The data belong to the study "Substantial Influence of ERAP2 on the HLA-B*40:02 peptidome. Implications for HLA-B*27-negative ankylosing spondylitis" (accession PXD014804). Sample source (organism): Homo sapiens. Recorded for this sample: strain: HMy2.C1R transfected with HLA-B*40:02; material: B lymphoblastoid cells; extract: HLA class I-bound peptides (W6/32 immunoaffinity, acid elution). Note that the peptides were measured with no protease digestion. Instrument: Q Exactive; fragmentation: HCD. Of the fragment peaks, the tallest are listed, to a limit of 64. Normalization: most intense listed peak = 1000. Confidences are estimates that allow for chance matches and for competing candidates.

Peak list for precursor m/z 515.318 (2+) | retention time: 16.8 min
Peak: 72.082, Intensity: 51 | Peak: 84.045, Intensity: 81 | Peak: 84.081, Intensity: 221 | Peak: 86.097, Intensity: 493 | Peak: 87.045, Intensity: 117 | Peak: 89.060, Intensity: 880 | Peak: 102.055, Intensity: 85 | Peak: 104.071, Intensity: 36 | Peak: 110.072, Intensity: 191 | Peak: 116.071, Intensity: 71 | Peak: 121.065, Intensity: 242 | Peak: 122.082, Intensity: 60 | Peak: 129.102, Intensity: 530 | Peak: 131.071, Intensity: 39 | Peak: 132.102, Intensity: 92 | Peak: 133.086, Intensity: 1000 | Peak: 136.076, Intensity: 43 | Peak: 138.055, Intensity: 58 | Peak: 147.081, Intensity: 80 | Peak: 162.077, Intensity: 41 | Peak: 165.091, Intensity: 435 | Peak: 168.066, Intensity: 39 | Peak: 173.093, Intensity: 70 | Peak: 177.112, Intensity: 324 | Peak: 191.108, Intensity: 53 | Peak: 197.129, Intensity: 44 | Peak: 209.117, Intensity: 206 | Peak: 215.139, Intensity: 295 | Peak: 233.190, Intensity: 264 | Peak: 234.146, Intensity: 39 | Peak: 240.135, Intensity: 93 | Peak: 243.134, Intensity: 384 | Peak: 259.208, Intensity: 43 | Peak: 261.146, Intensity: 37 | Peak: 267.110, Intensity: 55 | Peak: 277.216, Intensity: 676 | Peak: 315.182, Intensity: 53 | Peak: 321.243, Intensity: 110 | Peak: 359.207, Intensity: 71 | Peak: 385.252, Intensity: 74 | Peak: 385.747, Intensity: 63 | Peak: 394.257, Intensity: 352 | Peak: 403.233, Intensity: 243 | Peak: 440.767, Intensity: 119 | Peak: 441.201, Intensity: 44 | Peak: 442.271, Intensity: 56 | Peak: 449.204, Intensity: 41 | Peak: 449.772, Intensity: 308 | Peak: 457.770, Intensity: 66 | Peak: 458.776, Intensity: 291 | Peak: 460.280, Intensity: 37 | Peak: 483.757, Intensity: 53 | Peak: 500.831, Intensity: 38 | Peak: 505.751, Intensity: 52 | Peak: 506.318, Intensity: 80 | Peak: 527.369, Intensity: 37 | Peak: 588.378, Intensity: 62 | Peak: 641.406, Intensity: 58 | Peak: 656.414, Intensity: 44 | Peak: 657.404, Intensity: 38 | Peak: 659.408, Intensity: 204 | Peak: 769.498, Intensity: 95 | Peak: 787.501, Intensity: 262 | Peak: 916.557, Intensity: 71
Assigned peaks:
- y(1)+ +L, 132.102
- y(2)+ +E, 261.146
- y(4)+ +AK, 460.280
- y(5)+ +K, 588.378
- y(6)+ +A, 659.408
- y(7)+ +K, 787.501
- y(7)++, 394.257
- y(8)+ +E, 916.557
- y(8)++, 458.776
- b(2)+ +LE, 243.134
- b(4)+ +KA, 442.271
- b(6)+ +KA, 641.406
- b(7)+ +K, 769.498
- b(7)++, 385.252
- b(8)++ +E, 449.772
- y(7)-NH3++, 385.747
- b(8)-H2O++, 440.767
- a(2)+, 215.139
- p-H2O++, 506.318
- E-H2O immonium, 84.045
- K-NH3 immonium, 84.081
- L/I immonium, 86.097
- E immonium, 102.055
Rank 1: LEKAKAKEL 99%
Matched intensity: 36%
Bond coverage: 8 of 8
Source protein: Large ribosomal subunit protein eL8 (RPL7A, P62424)
Location: 253-261
Precursor neutral mass: 1028.621 Da
Order not shown by the fragments: none